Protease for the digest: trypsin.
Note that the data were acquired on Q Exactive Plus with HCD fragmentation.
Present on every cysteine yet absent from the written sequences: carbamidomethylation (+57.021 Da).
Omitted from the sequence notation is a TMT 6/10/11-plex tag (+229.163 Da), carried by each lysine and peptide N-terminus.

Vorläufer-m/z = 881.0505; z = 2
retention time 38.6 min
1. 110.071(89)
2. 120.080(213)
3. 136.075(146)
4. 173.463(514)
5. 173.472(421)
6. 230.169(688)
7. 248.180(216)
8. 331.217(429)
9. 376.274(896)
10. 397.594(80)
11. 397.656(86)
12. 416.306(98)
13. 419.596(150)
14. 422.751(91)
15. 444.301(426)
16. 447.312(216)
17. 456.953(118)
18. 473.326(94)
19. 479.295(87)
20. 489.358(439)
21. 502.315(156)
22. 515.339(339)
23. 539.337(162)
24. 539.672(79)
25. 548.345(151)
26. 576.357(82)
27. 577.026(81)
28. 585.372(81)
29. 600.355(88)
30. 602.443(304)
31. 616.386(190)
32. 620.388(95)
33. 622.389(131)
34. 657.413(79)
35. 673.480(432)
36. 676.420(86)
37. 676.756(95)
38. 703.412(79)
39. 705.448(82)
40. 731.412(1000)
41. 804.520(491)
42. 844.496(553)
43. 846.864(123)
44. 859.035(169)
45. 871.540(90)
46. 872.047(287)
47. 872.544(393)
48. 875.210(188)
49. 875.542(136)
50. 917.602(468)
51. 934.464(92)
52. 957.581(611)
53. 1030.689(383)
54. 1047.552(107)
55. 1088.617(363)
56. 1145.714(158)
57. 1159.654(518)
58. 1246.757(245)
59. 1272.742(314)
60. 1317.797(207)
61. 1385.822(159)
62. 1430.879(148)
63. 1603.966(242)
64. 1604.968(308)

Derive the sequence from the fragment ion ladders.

The neutral mass of the precursor (m/z 881.0505, 2+) is 1760.086 Da.

y series | from C-terminus | start H2O + H+ (19.018):
y1 376.274: +357.256 = K(+229.16)
y2 489.358: +113.084 = L/I
y3 602.443: +113.085 = L/I
y4 673.480: +71.037 = A
y5 804.520: +131.040 = M
y6 917.602: +113.082 = L/I
y7 1030.689: +113.087 = L/I
y8 1145.714: +115.025 = D
y9 1246.757: +101.043 = T
y10 1317.797: +71.040 = A
y11 1430.879: +113.082 = L/I
Final y -> MH+: 330.21 = T with the terminal +229.16

The b ions, taken from the N-terminus, build up from a proton (1.007):
b1 331.217: +330.210 = T with the terminal +229.16
b2 444.301: +113.084 = L/I
b3 515.339: +71.038 = A
b4 616.386: +101.047 = T
b5 731.412: +115.026 = D
b6 844.496: +113.084 = L/I
b7 957.581: +113.085 = L/I
b8 1088.617: +131.036 = M
b9 1159.654: +71.037 = A
b10 1272.742: +113.088 = L/I
b11 1385.822: +113.080 = L/I
From the end of the b ladder to the whole peptide (MH+, less water): 357.26 = K(+229.16)

Spectrum assigned to TLATDILMALLK (calc. 1760.089 Da). The masses do not tell L from I, so that choice is not read from the ladders.

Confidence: confident, 99%
Annotated peaks: 731.41 -> b5 | 376.27 -> y1 | 230.17 -> tag ion | 957.58 -> b7 | 844.50 -> b6 | 1159.65 -> b9 | 804.52 -> y5 | 917.60 -> y6 | 489.36 -> y2 | 673.48 -> y4 | 331.22 -> b1 | 444.30 -> b2 | 872.54 -> precursor-NH3^2 | 1030.69 -> y7 | 1088.62 -> b8 | 515.34 -> b3 | 1272.74 -> b10 | 602.44 -> y3 | 872.05 -> precursor-H2O^2 | 1246.76 -> y9 | 1317.80 -> y10 | 616.39 -> b4 | 1385.82 -> b11 | 1145.71 -> y8 | 1430.88 -> y11 | 416.31 -> a2 | 703.41 -> a5